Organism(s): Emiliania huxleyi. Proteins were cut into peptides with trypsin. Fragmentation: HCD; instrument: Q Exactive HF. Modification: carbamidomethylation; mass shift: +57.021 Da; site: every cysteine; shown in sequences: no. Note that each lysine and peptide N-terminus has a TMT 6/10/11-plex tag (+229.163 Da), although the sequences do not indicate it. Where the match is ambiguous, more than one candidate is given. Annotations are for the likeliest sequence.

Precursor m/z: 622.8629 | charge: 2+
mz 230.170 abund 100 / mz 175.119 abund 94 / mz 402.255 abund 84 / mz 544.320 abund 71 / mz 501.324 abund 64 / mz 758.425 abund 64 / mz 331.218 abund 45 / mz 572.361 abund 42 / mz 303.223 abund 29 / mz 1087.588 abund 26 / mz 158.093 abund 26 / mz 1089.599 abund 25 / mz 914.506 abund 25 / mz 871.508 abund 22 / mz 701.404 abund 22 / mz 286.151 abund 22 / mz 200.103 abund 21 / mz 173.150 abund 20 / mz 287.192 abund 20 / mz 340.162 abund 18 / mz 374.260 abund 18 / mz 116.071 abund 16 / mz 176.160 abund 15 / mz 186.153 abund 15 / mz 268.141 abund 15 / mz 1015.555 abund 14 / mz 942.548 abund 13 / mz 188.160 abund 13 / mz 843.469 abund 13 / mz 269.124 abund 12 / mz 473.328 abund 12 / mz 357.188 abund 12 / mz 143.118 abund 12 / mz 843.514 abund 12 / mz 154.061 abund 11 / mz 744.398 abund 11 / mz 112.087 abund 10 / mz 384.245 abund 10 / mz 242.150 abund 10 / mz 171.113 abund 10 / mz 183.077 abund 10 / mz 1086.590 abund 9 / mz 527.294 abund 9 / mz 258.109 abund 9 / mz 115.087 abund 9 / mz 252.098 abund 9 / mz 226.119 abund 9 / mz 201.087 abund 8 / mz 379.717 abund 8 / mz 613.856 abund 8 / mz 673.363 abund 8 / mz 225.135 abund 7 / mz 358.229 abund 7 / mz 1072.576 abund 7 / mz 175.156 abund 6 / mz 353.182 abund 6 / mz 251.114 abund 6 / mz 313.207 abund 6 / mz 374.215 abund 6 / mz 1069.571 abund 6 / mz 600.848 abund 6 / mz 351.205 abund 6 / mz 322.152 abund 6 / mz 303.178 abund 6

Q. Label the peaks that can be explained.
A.
* 175.119 = y1 +R
* 303.178 = y2 +Q
* 374.215 = y3 +A
* 544.320 = y5 +GL
* 673.363 = y6 +E
* 744.398 = y7 +A
* 843.469 = y8 +V
* 914.506 = y9 +A
* 331.218 = b1 +T
* 402.255 = b2 +A
* 501.324 = b3 +V
* 572.361 = b4 +A
* 701.404 = b5 +E
* 758.425 = b6 +G
* 871.508 = b7 +L
* 942.548 = b8 +A
* 158.093 = y1-NH3
* 286.151 = y2-NH3
* 357.188 = y3-NH3
* 527.294 = y5-NH3
* 384.245 = b2-H2O
* 303.223 = a1
* 374.260 = a2
* 473.328 = a3
* 843.514 = a7
* 613.856 = parent-H2O^2
* 143.118 = internal-AV-CO
* 171.113 = internal-AV
* 183.077 = internal-AE-H2O
* 200.103 = internal-AQ
* 201.087 = internal-AE
* 242.150 = internal-AVA
* 258.109 = internal-AEG
* 112.087 = imm(R-NH3)
* 230.170 = cleaved tag

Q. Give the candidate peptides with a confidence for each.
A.
  TAVAEGLAQR (prob. 99%)

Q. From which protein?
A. Hsp104 (EMIHUDRAFT_416179, R1E535), residues 138 to 147 (shared; other genes: 4).